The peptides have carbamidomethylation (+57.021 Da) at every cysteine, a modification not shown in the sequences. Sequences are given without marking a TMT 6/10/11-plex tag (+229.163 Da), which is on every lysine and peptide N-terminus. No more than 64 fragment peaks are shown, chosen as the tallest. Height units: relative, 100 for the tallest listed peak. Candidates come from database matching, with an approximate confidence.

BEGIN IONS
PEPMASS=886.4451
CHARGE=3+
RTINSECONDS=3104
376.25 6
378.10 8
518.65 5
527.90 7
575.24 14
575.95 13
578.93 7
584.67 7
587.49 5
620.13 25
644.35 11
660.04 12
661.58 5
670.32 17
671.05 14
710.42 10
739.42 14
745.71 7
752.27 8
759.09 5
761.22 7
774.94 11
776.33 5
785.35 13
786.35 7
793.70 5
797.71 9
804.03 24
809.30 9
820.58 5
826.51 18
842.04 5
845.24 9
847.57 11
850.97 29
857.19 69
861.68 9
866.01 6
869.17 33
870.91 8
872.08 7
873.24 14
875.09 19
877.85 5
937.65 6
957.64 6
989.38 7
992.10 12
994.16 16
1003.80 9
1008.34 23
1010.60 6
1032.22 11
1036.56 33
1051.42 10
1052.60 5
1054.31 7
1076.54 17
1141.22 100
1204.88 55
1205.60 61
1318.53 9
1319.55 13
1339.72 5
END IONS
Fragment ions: 378.10 -> y3, 575.95 -> y9^2, 620.13 -> y5-18 or b10^2, 660.04 -> y11^2, 661.58 -> b11-18^2, 670.32 -> b11^2, 710.42 -> y12^2, 785.35 -> b5, 786.35 -> b5 13C, 804.03 -> b14^2, 1010.60 -> b17^2, 1036.56 -> b8-18 or y19^2, 1051.42 -> y8, 1052.60 -> y8 13C, 1076.54 -> b18^2, 1204.88 -> b20^2, 1318.53 -> y11, 1339.72 -> b11
Call: IIEEAPATIATPAVFEHMEQCA, 99%
Modified residues: only the fixed ones; Formula: C114[13C]4H186N27[15N]O37S2; Protein match: Acetyl-CoA carboxylase 1 (ACACA, Q13085); Observed mass: 2656.313 Da; Specificity: one end was not made by the enzyme; Stretches of unproven order: I1-A5, P6-A10, P12-A13, F15-H17, C21-A22

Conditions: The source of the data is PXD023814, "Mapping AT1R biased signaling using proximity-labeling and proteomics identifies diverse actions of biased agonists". Sample species: Homo sapiens. The protease here was trypsin. How were the ions fragmented? By CID. Expect fragment mass errors of up to 0.5 m/z.